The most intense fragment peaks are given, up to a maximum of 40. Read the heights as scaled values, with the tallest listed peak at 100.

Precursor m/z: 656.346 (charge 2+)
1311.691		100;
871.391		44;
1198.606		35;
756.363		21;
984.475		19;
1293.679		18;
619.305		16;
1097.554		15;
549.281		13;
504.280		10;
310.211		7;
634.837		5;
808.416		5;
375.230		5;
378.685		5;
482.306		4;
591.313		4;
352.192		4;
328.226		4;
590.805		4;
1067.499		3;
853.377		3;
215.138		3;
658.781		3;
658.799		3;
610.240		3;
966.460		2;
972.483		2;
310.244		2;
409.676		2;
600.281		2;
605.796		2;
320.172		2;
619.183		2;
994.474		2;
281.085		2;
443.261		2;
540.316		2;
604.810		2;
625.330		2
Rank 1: LTLLDHDETVR (prob. 0.99)
Elemental formula: C56H94N16O20
Calculated monoisotopic mass: 1310.6830 Da
Cleavages seen: 8 of 10
Protein match: 3-ketoacyl-CoA thiolase (CCNA_00075, A0A0H3C565)
Location: 199-209
Taxon: Caulobacter vibrioides
Observed mass: 1310.677 Da
Cleavage: one end was not made by the enzyme
Order taken from the database: T9-R11
Peak annotations:
375.230	y3
504.280	y4
619.305	y5
756.363	y6
378.685	y6(2+)
871.391	y7
984.475	y8
1097.554	y9
549.281	y9(2+)
1198.606	y10
215.138	b2
328.226	b3
808.416	b7
853.377	y7-H2O
966.460	y8-H2O
590.805	y10-H2O(2+)
310.211	b3-H2O
1311.691	precursor

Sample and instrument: Species of origin: Caulobacter vibrioides NA1000. Sample details: strain: NA1000; material: whole cells. The proteins underwent trypsin digestion. Instrument of acquisition: timsTOF Pro.